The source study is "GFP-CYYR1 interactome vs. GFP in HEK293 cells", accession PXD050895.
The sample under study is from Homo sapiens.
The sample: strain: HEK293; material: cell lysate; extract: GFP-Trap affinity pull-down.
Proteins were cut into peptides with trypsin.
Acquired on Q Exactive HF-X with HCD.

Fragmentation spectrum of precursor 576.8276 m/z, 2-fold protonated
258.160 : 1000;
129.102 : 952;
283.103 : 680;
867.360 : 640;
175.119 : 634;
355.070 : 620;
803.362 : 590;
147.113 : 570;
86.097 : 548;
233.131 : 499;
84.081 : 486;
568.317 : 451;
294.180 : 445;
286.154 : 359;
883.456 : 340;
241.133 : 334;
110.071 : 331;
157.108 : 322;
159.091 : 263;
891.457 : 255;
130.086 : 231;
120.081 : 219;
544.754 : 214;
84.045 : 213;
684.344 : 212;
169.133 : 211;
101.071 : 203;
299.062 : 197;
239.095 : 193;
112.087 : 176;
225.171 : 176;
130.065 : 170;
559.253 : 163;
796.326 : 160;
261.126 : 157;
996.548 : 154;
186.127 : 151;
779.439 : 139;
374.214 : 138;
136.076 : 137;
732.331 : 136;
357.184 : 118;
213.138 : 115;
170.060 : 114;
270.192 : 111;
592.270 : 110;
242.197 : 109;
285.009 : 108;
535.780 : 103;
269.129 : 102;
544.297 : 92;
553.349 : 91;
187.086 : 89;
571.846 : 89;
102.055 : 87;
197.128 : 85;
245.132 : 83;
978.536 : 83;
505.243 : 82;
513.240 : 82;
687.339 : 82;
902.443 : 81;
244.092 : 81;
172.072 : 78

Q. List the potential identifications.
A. RIPVSPEQAR
Confidence: 99%
Alternative assignments: none in contention

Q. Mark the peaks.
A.
- y1, 175.119
- imm(L/I), 86.097
- precursor-17^2+, 568.317
- y8, 883.456
- y1-18, 157.108
- imm(E-18), 84.045
- imm(Q), 101.071
- imm(R-17), 112.087
- y9, 996.548
- b7, 779.439
- y3, 374.214
- y3-17, 357.184
- b2, 270.192
- a2, 242.197
- b5, 553.349
- imm(E), 102.055
- b9, 978.536
- y6, 687.339

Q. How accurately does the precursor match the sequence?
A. The calculated m/z comes out at 576.8278, for an error of -0.4 ppm.